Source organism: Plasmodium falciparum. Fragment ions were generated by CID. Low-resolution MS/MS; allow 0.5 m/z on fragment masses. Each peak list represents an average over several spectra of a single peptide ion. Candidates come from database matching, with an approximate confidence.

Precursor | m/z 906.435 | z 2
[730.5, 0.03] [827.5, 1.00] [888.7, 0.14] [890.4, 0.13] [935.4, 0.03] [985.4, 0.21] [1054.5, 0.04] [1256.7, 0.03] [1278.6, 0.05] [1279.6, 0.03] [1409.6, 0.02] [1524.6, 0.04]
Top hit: NVNNDNSNLPNVNDIR
Confidence: 0.90
Modifications: none
Formula: C72H118N26O29
Matched intensity: 79%
Bond coverage: 4 of 15
Order taken from the database: N1-L9, N11-N13, I15-R16
Labelled peaks: 827.5 y7, 985.4 b9, 1278.6 b12-NH3, 1524.6 b14, 1279.6 b12-NH3 13C, 730.5 y6, 1409.6 b13